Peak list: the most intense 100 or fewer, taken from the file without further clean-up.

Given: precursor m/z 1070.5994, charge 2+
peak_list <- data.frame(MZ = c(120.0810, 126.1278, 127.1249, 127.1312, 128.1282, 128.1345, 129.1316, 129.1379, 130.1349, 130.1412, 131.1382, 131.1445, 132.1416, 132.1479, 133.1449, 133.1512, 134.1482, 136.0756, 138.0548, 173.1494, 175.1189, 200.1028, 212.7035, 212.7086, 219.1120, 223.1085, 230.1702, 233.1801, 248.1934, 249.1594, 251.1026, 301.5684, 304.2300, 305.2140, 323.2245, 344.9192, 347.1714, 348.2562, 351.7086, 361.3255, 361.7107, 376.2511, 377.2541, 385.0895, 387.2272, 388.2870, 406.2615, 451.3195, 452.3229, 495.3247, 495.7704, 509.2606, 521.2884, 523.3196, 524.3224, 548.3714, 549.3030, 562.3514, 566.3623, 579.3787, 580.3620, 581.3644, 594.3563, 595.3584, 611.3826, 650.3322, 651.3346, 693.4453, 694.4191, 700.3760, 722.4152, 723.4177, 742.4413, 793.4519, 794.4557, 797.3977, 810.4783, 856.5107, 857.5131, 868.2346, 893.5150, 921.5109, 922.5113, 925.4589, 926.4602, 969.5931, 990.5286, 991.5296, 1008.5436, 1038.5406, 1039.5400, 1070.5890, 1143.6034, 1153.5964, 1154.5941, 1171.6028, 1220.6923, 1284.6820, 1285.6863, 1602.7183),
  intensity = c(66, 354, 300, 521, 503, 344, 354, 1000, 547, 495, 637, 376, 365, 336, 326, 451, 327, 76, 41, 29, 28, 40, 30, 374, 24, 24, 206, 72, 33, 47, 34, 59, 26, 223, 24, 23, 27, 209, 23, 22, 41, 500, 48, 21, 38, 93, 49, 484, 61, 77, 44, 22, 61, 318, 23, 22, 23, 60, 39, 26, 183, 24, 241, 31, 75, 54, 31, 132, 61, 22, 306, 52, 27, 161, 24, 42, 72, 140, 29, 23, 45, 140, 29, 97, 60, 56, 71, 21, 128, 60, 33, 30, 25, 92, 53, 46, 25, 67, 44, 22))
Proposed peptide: [TMTpro]-AFAQAQSYIYIEK[TMTpro]
Chance of being right: 99%
Also possible: none in contention
Chemical formula: C88[13C]14H156N18[15N]4O27
Calculated mass: 2139.1861 Da
Precursor error: -0.9 ppm
Matched intensity: 85%
Cleavages seen: 12 of 12
Precursor neutral mass: 2139.184 Da
Residues the ladder does not order: none
Peak assignments: 129.1379 (reporter ion) | 131.1382 (reporter ion) | 130.1349 (reporter ion) | 127.1312 (reporter ion) | 128.1282 (reporter ion) | 376.2511 (b1+) | 130.1412 (reporter ion) | 451.3195 (y1+) | 133.1512 (reporter ion) | 131.1445 (reporter ion) | 132.1416 (reporter ion) | 126.1278 (reporter ion) | 129.1316 (reporter ion) | 128.1345 (reporter ion) | 132.1479 (reporter ion) | 134.1482 (reporter ion) | 133.1449 (reporter ion) | 523.3196 (b2+) | 722.4152 (b4+) | 127.1249 (reporter ion) | 594.3563 (b3+) | 305.2140 (whole tag) | 348.2562 (a1+) | 580.3620 (y2+) | 793.4519 (b5+) | 921.5109 (b6+) | 856.5107 (y4+) | 693.4453 (y3+) | 1008.5436 (b7+) | 1153.5964 (b8-H2O+) | 495.3247 (a2+) | 136.0756 (imm Y) | 990.5286 (b7-H2O+) | 1284.6820 (b9+) | 120.0810 (imm F) | 694.4191 (a4+) | 452.3229 (y1+ M+1) | 562.3514 (y2-H2O+) | 969.5931 (y5+) | 1154.5941 (b8-H2O+ M+1) | 723.4177 (b4+ M+1) | 377.2541 (b1+ M+1) | 1171.6028 (b8+) | 893.5150 (a6+) | 1285.6863 (b9+ M+1) | 200.1028 (internal AQ) | 566.3623 (a3+) | 251.1026 (internal SY) | 595.3584 (b3+ M+1) | 857.5131 (y4+ M+1) | 922.5113 (b6+ M+1) | 347.1714 (internal FAQ) | 1143.6034 (a8+) | 219.1120 (internal FA) | 794.4557 (b5+ M+1) | 581.3644 (y2+ M+1) | 223.1085 (internal SY-CO) | 524.3224 (b2+ M+1) | 991.5296 (b7-H2O+ M+1)

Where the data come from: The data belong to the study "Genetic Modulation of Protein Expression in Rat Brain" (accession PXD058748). Derived from Rattus norvegicus. Sample conditions: material: whole brain. The protein sample was treated with trypsin for digestion. Run on Orbitrap Fusion, fragmented with HCD.